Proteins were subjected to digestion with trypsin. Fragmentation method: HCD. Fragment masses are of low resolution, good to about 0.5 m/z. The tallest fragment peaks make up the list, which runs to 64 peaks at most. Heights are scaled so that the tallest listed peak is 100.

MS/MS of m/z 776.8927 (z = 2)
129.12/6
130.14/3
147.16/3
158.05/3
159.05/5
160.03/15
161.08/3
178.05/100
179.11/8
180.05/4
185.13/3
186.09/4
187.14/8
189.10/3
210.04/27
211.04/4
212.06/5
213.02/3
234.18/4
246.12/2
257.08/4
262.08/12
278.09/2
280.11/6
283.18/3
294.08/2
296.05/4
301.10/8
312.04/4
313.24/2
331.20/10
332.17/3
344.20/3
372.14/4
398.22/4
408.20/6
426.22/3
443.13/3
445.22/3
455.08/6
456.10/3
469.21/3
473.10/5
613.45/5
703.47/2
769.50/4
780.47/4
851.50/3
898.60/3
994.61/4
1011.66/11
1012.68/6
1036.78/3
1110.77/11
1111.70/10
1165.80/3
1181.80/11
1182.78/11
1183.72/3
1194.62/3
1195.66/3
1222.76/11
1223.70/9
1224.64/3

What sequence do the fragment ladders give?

The precursor has m/z 776.8927 and charge 2+, which gives a neutral mass of 1551.771 Da.

y-ion ladder, read starting at the C-terminus, from H2O plus a proton (19.018):
y1 147.16: +128.14 = K/Q
y2 234.18: +87.02 = S
y3 331.20: +97.02 = P
y4 445.22: +114.02 = N
y6 613.45: +168.23 = tentatively A + P, order unknown
y7 769.50: +156.05 = R
y9 1011.66: +242.16 = tentatively E + L/I, or K/Q + N, order unknown
y10 1110.77: +99.11 = V
y11 1181.80: +71.03 = A
From the last y ion to the whole peptide (MH+): 370.98 = a gap, not read here

Beginning at a proton (1.007), read the b ions from the N-terminus:
b? 187.14: +186.13 = tentatively W, or A + D, or E + G, or S + V, order unknown
b? 301.10: +113.96 = N
b? 372.14: +71.04 = A
b? 1222.76: +850.62 = a gap, not read here
Remaining mass between the last b ion and MH+ - H2O: 312.01 = perhaps R + R

From these steps alone: [186.13 Da]NAAV[242.16 Da]R[168.23 Da]NPS(K/Q).

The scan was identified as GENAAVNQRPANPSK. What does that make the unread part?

Gap 186.13 -> GE (186.064)
Gap 242.16 -> NQ (242.102)
Gap 168.23 -> PA (168.090)
Peptide mass: 1551.775 Da (calculated).

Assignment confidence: 0.99
Matched peaks:
147.16  y1 +K
234.18  y2 +S
331.20  y3 +P
445.22  y4 +N
613.45  y6 +PA
769.50  y7 +R
1011.66  y9 +NQ
1110.77  y10 +V
1181.80  y11 +A
187.14  b2 +GE
301.10  b3 +N
372.14  b4 +A
1222.76  b12
129.12  y1-H2O
994.61  y9-NH3
283.18  b3-H2O
426.22  b5-NH3
159.05  a2
344.20  a4
1012.68  y9 13C
1223.70  b12 13C